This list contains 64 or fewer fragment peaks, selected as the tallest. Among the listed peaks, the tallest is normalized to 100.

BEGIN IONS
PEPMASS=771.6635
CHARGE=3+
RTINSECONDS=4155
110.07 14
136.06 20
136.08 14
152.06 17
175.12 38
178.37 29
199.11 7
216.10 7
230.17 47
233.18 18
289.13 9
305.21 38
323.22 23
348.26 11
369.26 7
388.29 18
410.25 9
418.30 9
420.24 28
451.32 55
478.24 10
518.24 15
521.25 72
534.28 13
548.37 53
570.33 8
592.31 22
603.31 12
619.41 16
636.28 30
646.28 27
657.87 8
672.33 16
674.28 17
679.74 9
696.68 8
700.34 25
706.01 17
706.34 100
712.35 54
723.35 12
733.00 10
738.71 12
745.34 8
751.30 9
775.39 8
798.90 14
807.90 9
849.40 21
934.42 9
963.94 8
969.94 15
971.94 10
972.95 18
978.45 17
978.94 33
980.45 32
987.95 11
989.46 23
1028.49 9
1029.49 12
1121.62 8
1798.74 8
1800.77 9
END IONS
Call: (+304.21)-DNS(+79.97)S(+79.97)FDK(+304.21)DDSQMR, probability 99%
PTMs: a TMTpro tag on the N-terminus, phosphorylation on S3, phosphorylation on S4 and a TMTpro tag on K7 | Calculated mass: 2311.9679 Da | Share of listed intensity explained: 22% | Bond coverage: 8 of 12 | Taxon: Mus musculus | Order not shown by the fragments: F5-D6, S10-M12
Peak labels:
m/z 175.12: y1
m/z 289.13: y2-NH3
m/z 305.21: tag ion
m/z 420.24: b1
m/z 521.25: y4
m/z 534.28: b2
m/z 592.31: y7++
m/z 603.31: b3-H3PO4
m/z 636.28: y5
m/z 723.35: y9++
m/z 751.30: y6

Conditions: The origin of the sample is Mus musculus. The sample: material: pancreas tissue; extract: phosphopeptide enrichment (Fe-NTA). For digestion, trypsin was used. Instrument: Orbitrap Fusion Lumos; fragmentation: HCD.